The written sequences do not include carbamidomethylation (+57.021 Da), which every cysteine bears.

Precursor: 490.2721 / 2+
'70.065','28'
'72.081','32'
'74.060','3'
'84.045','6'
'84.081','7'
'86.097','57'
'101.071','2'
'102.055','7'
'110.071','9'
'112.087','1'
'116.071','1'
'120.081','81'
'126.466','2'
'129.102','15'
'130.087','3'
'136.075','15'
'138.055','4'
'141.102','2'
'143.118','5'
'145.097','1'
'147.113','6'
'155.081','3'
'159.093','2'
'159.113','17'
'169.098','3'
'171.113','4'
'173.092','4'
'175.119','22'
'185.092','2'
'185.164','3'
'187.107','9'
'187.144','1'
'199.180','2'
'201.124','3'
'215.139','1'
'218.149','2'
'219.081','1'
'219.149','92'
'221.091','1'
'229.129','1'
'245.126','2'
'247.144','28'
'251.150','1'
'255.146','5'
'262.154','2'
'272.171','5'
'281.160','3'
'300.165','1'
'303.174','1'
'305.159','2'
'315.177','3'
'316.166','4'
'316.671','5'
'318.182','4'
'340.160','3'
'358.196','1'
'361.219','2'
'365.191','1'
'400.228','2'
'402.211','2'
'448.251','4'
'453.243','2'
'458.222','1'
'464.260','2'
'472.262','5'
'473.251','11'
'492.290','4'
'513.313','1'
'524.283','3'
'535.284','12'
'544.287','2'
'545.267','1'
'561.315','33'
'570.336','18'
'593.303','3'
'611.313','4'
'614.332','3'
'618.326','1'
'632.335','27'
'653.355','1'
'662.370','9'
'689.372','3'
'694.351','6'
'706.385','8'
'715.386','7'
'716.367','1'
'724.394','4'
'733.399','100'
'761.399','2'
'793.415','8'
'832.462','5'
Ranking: {"FVYGLQPR": 0.99}
PTMs: none; Backbone bonds with an ion: 7 of 7; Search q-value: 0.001; From protein: ATP citrate synthase (acl1, A0A8S8ZNB4); Residues: 60-67; Taxon: Sordaria macrospora; Cleavage: one end was not made by the enzyme; Order not shown by the fragments: none
Fragment ions: {"y1+": 175.119, "y2+": 272.171, "y3+": 400.228, "y4+": 513.313, "y5+": 570.336, "y6+": 733.399, "y7+": 832.462, "b2+": 247.144, "y2-NH3+": 255.146, "y6-NH3+": 716.367, "b2-H2O+": 229.129, "a2+": 219.149, "int. GL-CO": 143.118, "int. GL": 171.113, "int. YG": 221.091, "imm. P": 70.065, "imm. V": 72.081, "imm. Q-NH3": 84.045, "imm. L/I": 86.097, "imm. Q": 101.071, "imm. R-NH3": 112.087, "imm. F": 120.081, "imm. Y": 136.075}

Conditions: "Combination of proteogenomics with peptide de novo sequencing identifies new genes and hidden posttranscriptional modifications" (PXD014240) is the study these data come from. The sample under study is from Sordaria macrospora. Conditions of this sample: strain: R19027 (wild type); genotype: wild type; genome: PRJNA391581; material: mycelium; time: 7 days; medium: BMM liquid medium; method: trypsin digestion, pH 8. Digestion was done with trypsin.